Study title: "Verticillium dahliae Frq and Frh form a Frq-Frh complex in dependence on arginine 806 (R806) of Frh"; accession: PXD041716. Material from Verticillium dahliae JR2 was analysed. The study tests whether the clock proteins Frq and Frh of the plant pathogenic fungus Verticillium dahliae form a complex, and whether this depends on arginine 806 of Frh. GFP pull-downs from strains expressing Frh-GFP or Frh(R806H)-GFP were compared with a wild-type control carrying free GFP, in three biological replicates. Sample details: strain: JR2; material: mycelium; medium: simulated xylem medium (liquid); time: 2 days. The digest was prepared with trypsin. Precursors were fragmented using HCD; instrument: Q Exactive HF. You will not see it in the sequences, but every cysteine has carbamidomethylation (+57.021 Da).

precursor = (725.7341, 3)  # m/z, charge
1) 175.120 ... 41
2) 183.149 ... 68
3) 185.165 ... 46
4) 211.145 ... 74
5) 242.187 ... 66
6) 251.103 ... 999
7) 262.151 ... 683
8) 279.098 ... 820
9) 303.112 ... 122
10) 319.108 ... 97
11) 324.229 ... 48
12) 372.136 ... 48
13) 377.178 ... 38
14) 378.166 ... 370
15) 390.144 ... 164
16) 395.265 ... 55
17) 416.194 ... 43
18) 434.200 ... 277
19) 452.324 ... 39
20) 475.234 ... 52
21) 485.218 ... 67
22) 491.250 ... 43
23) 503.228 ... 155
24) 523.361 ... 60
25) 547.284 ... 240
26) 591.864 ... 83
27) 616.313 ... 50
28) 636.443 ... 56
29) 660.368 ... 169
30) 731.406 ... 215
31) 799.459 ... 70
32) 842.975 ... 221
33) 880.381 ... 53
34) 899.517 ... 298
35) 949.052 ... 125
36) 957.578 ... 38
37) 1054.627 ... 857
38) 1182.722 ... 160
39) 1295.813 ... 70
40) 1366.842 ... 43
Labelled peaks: 251.103 -> a2; 1054.627 -> y10; 279.098 -> b2; 262.151 -> y2; 378.166 -> b3; 899.517 -> y17^2; 434.200 -> y4; 547.284 -> y5; 842.975 -> y16^2; 731.406 -> y7; 660.368 -> y6; 390.144 -> internal-SCAA; 1182.722 -> y11; 949.052 -> y18^2; 303.112 -> internal-CAA; 319.108 -> internal-SCA; 591.864 -> y11^2; 211.145 -> internal-PL; 799.459 -> y15^2; 1295.813 -> y12; 183.149 -> internal-PL-CO; 242.187 -> internal-LK; 395.265 -> internal-PLLA; 880.381 -> b8; 324.229 -> internal-PLL; 1366.842 -> y13; 416.194 -> y4-H2O; 491.250 -> b4; 175.120 -> y1; 452.324 -> internal-LKPL; 377.178 -> y3; 957.578 -> y9
Peptide call: DYVLSCAALKPLLALLGDSR
P(correct): 0.99
Modifications: only the fixed ones | Chemical formula: C97H163N25O29S | Theoretical neutral mass: 2174.1769 Da | Precursor mass error: +1.6 ppm | Share of listed intensity explained: 93% | Bonds covered: 16 of 19 | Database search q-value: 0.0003 | Residues whose order the peaks leave open: D1-Y2, C6-A7